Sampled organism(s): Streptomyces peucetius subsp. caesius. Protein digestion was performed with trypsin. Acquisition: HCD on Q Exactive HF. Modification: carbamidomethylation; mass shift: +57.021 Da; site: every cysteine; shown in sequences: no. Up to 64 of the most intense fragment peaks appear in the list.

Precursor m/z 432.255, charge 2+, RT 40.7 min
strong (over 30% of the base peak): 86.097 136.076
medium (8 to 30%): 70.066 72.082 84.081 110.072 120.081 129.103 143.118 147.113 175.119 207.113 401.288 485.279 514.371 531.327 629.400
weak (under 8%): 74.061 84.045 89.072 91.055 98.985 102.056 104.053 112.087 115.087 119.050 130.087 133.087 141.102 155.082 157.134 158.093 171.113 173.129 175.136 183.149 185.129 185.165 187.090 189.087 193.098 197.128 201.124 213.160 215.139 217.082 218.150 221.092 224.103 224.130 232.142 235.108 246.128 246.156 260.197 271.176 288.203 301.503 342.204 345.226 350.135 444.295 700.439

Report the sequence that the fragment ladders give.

A precursor at m/z 432.255 with charge 2+ means a neutral mass of 862.495 Da.

y series, read from the C-terminus, starting from water plus a proton (19.018):
y1 175.119: +156.101 = R
y2 288.203: +113.084 = L/I
y3 401.288: +113.085 = L/I
y4 514.371: +113.083 = L/I
y5 629.400: +115.029 = D
y6 700.439: +71.039 = A
The last y ion falls 163.06 short of MH+, which corresponds to Y

With a proton (1.007) as the starting point, the b ladder from the N-terminus reads:
b2 235.108: +234.101 = perhaps A + Y, or F + S, or H + P (order unknown)
b3 350.135: +115.027 = D

The peptide comes out as YADILIR, calculated mass 862.491 Da. Telling L from I takes more than these masses.

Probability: 0.99
Fragment annotation:
| m/z | ion |
|---|---|
| 86.097 | imm. L/I |
| 112.087 | imm. R-NH3 |
| 136.076 | imm. Y |
| 158.093 | y1-NH3 |
| 175.119 | y1 |
| 207.113 | a2 |
| 235.108 | b2 |
| 271.176 | y2-NH3 |
| 288.203 | y2 |
| 342.204 | int(DIL) |
| 350.135 | b3 |
| 401.288 | y3 |
| 514.371 | y4 |
| 629.400 | y5 |
| 700.439 | y6 |